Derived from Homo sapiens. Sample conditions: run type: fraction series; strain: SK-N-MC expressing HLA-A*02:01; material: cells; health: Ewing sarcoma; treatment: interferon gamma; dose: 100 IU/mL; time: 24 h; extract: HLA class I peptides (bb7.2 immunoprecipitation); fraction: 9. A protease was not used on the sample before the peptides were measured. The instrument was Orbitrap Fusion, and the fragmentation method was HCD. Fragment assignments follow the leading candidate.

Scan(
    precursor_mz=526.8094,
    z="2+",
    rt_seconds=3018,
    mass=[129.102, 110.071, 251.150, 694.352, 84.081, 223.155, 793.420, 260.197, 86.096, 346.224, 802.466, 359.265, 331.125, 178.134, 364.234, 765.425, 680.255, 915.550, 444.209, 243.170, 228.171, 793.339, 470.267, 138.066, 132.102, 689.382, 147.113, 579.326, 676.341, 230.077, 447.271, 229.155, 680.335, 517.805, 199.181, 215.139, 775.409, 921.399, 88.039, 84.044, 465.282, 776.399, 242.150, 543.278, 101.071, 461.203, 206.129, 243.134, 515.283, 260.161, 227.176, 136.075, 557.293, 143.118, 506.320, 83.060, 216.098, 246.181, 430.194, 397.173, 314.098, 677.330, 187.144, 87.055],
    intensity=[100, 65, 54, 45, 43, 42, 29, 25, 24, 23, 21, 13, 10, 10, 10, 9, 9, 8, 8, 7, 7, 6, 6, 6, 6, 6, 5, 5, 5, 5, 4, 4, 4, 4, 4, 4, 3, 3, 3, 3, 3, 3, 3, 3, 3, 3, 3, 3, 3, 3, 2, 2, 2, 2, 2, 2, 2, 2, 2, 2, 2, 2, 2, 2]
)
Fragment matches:
  84.081 imm. K-NH3
  86.096 imm. L/I
  87.055 imm. N
  88.039 imm. D
  110.071 imm. H
  132.102 y1
  187.144 internal-LT-CO
  199.181 internal-LL-CO
  215.139 internal-LT
  216.098 internal-TN
  223.155 a2
  227.176 internal-LL
  228.171 internal-VK
  230.077 internal-ND
  243.170 y2-NH3
  251.150 b2
  260.197 y2
  331.125 internal-TND
  346.224 b3-H2O
  359.265 y3
  364.234 b3
  430.194 internal-TNDV
  444.209 internal-LTND
  447.271 b4-H2O
  465.282 b4
  517.805 parent-H2O 2+
  579.326 b5
  676.341 b6-H2O
  677.330 b6-NH3
  689.382 y6
  694.352 b6
  765.425 a7
  775.409 b7-H2O
  776.399 b7-NH3
  793.420 b7
  802.466 y7
  915.550 y8
Ranking:
#1 HLLTNDVKI (confidence 99%)
Formula: C47H81N13O14; Monoisotopic mass: 1051.6026 Da; Matched intensity: 72%; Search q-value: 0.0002; Source protein: B-cell lymphoma/leukemia 11B (BCL11B, Q9C0K0); Location: 880-888; Species: Homo sapiens; Measured neutral mass: 1051.604 Da; Order not fixed by the main ion series: none